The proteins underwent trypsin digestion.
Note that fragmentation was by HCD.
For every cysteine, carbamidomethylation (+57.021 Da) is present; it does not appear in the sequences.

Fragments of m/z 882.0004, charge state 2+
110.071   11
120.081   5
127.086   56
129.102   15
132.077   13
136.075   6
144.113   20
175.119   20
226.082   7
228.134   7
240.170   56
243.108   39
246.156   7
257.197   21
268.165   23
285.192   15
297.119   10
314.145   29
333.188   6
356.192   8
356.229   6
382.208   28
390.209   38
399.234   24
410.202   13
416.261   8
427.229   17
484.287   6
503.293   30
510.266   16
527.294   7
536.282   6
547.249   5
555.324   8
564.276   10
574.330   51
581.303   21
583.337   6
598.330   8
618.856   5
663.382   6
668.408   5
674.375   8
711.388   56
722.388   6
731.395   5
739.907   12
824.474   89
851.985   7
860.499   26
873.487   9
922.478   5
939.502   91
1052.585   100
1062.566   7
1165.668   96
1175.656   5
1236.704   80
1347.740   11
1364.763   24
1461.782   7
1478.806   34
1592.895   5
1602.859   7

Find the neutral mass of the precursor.
Result 1761.986 Da; calc: (m/z − 1.00728) × 2.

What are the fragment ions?
1052.59 (y10) | 1165.67 (y11) | 939.50 (y9) | 824.47 (y8) | 1236.70 (y12) | 711.39 (y7) | 574.33 (y6) | 243.11 (internal-NQ) | 390.21 (y4) | 1478.81 (y14) | 503.29 (y5) | 314.15 (internal-NQA) | 382.21 (b3-NH3) | 399.23 (b3) | 1364.76 (y13) | 268.17 (b2-NH3) | 581.30 (b5-NH3) | 257.20 (a2) | 144.11 (a1) | 175.12 (y1) | 427.23 (internal-LNQA) | 510.27 (b4-NH3) | 285.19 (b2) | 739.91 (y14++) | 1347.74 (y13-NH3) | 110.07 (imm(H)) | 873.49 (parent-NH3++) | 356.19 (internal-LNQ) | 674.38 (y13-NH3++) | 598.33 (b5) | 1461.78 (y14-NH3) | 228.13 (internal-LN) | 246.16 (y2) | 527.29 (b4) | 333.19 (y3) | 583.34 (y11++) | 731.40 (y14-NH3++) | 618.86 (y12++) | 922.48 (y9-NH3)

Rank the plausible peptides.
- [Carbamyl]-KLNQALLDLHALGSAR | high, 99%

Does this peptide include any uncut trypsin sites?
n = 1; after K1.

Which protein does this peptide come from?
Ferritin light chain (FTL, P02792), residues 106 to 121.

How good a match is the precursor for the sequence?
Expected m/z 881.9998; deviation +0.7 ppm.